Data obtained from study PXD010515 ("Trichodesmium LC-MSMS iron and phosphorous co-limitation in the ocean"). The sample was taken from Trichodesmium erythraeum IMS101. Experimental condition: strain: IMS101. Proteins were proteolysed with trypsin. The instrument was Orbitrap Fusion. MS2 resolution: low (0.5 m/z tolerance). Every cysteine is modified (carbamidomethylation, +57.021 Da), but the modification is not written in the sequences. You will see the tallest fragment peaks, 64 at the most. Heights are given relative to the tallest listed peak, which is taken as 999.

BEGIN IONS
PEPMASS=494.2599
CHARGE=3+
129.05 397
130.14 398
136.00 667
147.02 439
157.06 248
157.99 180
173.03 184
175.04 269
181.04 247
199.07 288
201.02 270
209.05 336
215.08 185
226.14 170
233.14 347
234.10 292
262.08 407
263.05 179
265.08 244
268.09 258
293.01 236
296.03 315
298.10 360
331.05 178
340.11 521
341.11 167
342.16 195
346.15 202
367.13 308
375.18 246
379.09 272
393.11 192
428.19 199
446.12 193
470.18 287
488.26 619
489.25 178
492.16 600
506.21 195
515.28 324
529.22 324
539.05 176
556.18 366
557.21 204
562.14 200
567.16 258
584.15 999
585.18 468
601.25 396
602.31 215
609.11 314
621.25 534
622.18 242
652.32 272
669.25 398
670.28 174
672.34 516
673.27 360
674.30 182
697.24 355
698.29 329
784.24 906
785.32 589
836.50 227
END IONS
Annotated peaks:
| m/z | ion |
|---|---|
| 129.05 | a1 |
| 136.00 | immonium Y |
| 175.04 | y1 |
| 342.16 | b3 |
| 379.09 | y3 |
| 393.11 | y6++ |
| 470.18 | b4 |
| 488.26 | p-H2O+++ |
| 492.16 | y4 |
| 506.21 | y8++ |
| 567.16 | b5-NH3 |
| 584.15 | b5 |
| 585.18 | b5 isotope |
| 621.25 | y5 |
| 622.18 | y5 isotope |
| 697.24 | b6 |
| 784.24 | y6 |
| 785.32 | y6 isotope |
First choice: RQGQNIYELFGR
Confidence: 0.99
PTMs: none
Elemental formula: C65H101N21O19
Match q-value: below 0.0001
From protein: Ribonuclease, Rne/Rng family (Tery_0483, Q118Y5)
Location: 383-394
Species: Trichodesmium erythraeum
Measured neutral mass: 1479.758 Da
Order taken from the database: R1-G3, F10-G11